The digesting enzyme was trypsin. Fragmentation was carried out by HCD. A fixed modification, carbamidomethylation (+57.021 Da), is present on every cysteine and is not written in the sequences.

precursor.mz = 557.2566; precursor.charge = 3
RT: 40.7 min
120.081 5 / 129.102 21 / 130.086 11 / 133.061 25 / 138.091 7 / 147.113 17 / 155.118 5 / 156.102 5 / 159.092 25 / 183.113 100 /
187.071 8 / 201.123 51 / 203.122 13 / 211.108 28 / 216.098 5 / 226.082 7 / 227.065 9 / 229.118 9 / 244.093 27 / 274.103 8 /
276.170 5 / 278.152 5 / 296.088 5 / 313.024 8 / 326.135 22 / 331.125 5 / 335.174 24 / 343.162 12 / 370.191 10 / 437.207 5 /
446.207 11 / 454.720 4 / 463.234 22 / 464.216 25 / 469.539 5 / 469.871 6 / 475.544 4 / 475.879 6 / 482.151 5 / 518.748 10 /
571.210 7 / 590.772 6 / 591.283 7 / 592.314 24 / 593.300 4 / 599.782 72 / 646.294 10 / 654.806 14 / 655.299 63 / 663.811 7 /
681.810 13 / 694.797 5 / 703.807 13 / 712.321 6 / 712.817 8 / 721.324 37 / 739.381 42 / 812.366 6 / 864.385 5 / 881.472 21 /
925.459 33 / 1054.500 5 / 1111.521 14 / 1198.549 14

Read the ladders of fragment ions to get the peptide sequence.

The precursor, m/z 557.2566 with charge state 3+, has neutral mass 1668.748 Da.

Starting from water plus a proton (19.018), the y series reads from the C-terminus:
y1 147.113: +128.095 = K
y2 278.152: +131.039 = M
y3 335.174: +57.022 = G
y4 464.216: +129.042 = E
y5 592.314: +128.098 = K
y6 739.381: +147.067 = F
y7 925.459: +186.078 = W
y8 1054.500: +129.041 = E
y9 1111.521: +57.021 = G
y10 1198.549: +87.028 = S
Interval from the last y ion to the full peptide (MH+): 471.21 = a stretch of undetermined residues

Sequence with mass gaps: [471.21]SGEWFKEGMK.

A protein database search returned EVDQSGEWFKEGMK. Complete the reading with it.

EVDQ weighs 471.197, for the gap of 471.21.
Peptide mass: 1668.745 Da (calculated).

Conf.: confident
Interpreted peaks:
mz,ion
599.782,y10++
655.299,y11-NH3++
201.123,a2
739.381,y6
721.324,y12++
925.459,y7
211.108,b2-H2O
244.093,int. DQ
159.092,Imm-W
464.216,y4
592.314,y5
335.174,y3
326.135,b3-H2O
463.234,y7++
129.102,y1-H2O
147.113,y1
654.806,y11-H2O++
1111.521,y9
1198.549,y10
343.162,int. VDQ
446.207,y4-H2O
130.086,y1-NH3
518.748,y8-H2O++
370.191,y6++
229.118,b2
187.071,int. GE
712.817,y12-NH3++
274.103,int. SGE
663.811,y11++
712.321,y12-H2O++
590.772,y10-H2O++
1054.500,y8
278.152,y2
120.081,Imm-F
276.170,int. FK
331.125,int. DQS
216.098,int. QS
454.720,y7-NH3++